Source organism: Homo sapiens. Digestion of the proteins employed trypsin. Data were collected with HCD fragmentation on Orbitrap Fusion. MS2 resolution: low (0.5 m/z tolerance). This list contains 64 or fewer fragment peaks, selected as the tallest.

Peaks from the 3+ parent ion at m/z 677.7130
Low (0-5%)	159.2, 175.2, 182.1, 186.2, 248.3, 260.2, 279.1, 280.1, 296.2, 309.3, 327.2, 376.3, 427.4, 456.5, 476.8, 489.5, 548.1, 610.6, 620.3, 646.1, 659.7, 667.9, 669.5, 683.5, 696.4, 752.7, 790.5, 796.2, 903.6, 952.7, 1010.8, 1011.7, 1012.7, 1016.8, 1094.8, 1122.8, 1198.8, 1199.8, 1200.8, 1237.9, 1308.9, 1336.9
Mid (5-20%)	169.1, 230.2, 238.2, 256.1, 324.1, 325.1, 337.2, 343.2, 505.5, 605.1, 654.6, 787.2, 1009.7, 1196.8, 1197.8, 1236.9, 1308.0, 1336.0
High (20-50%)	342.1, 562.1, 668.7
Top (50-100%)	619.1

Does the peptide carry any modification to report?
Yes. Mods: a TMT 6/10/11-plex tag on the N-terminus and carbamidomethylation on C16.

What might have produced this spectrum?
(+229.16)-RPLVASVGLNVPASVC(+57.02)Y (98%)

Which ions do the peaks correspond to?
y1: 182.1
y2-18: 324.1
y2: 342.1
b6^2: 427.4
b8^2: 505.5
b9^2: 562.1
b10^2: 619.1
b11^2: 668.7
y6: 696.4
b13^2: 752.7
b14-18^2: 787.2
b14^2: 796.2
b7: 952.7
b8: 1009.7
b8+i: 1010.8
b9: 1122.8
b10: 1236.9
b10+i: 1237.9
a11: 1308.0
b11: 1336.0
b11+i: 1336.9

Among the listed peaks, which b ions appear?
b6, b7, b8, b9, b10, b11, b13 and b14.

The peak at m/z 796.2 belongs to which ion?
Ion b14^2 is the peak at m/z 796.2: the first 14 residues (RPLVASVGLNVPAS), charge 2+.

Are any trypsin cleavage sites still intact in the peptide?
Zero missed sites.